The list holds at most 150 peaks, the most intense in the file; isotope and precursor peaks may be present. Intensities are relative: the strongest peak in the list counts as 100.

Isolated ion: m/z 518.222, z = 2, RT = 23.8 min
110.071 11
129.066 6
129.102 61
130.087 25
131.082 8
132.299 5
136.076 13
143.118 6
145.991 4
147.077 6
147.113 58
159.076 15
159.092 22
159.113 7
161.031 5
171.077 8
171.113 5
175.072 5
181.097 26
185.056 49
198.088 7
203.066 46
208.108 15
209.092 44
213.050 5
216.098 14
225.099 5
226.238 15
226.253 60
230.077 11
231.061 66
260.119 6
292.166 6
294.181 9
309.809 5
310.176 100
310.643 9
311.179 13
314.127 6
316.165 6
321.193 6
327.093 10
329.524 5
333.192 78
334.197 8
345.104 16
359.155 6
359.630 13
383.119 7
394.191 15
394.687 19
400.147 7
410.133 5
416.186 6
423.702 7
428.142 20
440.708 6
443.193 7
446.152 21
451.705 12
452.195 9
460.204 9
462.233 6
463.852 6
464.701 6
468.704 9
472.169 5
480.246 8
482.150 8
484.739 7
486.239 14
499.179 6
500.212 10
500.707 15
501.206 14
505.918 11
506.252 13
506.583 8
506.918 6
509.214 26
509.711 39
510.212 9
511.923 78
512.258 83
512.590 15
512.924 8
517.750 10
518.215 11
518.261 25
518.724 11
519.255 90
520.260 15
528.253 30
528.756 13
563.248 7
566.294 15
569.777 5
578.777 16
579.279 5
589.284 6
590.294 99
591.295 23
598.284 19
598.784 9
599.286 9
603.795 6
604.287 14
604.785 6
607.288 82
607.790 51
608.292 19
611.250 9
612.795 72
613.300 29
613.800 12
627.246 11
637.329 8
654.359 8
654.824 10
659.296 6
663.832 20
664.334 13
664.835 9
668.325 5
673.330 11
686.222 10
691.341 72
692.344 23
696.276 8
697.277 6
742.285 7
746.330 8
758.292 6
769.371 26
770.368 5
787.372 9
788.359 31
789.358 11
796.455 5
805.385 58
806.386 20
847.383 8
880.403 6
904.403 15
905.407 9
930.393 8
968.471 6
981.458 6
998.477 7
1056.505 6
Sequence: DDNTAGEWK [secure]
Chemical formula: C43H62N12O18; Calculated monoisotopic mass: 1034.4305 Da; Intensity explained: 36%; Bonds covered: 6 of 8; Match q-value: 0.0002; Measured neutral mass: 1034.429 Da
Peak assignments: {"590.294": "y5", "333.192": "y2", "691.341": "y6", "231.061": "b2", "129.102": "y1-18", "805.385": "y7", "147.113": "y1", "203.066": "a2", "509.711": "prec-17^2", "788.359": "y7-17", "509.214": "prec-18^2", "130.087": "y1-17", "591.295": "y5 iso1", "692.344": "y6 iso1", "159.092": "imm(W)", "446.152": "b4", "806.386": "y7 iso1", "428.142": "b4-18", "394.687": "y7-17^2", "345.104": "b3", "394.191": "y7-18^2", "451.705": "y8-18^2", "673.330": "y6-18", "789.358": "y7-17 iso1", "327.093": "b3-18", "686.222": "b7-17", "787.372": "y7-18", "510.212": "prec-17^2 iso1", "452.195": "y8-17^2", "334.197": "y2 iso1", "499.179": "b5-18", "359.155": "int. TAGE", "316.165": "y2-17", "462.233": "y3", "213.050": "b2-18"}

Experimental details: The sample was taken from Arabidopsis thaliana. Conditions of this sample: strain: Col-0; genotype: wild type; material: root; treatment: abscisic acid (ABA); dose: 50 µM; time: 0 min; extract: phosphopeptide enrichment (HAMMOC). enzyme=trypsin. Instrument = Q Exactive; fragmentation = HCD.